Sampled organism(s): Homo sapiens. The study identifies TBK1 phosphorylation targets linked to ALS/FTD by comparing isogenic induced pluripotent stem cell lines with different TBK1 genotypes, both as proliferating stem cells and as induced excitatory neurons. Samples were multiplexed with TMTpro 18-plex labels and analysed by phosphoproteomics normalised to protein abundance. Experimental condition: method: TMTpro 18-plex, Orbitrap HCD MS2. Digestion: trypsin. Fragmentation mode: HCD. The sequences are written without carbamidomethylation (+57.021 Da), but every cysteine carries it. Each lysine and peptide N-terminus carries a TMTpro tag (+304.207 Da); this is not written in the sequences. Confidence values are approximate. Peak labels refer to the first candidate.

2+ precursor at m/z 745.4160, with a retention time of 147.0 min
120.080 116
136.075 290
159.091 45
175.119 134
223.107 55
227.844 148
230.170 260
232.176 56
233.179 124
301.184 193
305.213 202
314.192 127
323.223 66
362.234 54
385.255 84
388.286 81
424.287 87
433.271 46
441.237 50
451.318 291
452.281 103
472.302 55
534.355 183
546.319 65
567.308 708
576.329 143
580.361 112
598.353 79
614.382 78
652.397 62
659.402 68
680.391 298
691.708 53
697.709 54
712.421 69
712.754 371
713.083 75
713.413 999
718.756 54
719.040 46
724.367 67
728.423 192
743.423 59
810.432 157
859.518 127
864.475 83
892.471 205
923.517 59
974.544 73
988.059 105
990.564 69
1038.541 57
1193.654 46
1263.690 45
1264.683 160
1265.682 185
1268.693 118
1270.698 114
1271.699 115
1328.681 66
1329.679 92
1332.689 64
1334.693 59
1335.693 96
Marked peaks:
ion	m/z
y1	451.32
y2	598.35
y4	810.43
y5	923.52
y6	1038.54
b1	452.28
b2	567.31
b3	680.39
b5	892.47
y2-CH4SO	534.36
y5-CH4SO	859.52
y6-CH4SO	974.54
a1	424.29
a3	652.40
a5	864.48
precursor-CH4SO 2+	713.41
imm. F	120.08
whole tag	305.21
Suggested sequence: FDLPDM(ox)K 0.99
Modifications: oxidation on M6 | Formula: C55[13C]14H110N10[15N]4O19S | Error: +2.1 ppm | Matched intensity: 45% | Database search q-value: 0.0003 | Protein match: Interferon-induced, double-stranded RNA-activated protein kinase (EIF2AK2, P19525) | Position in protein: 247-253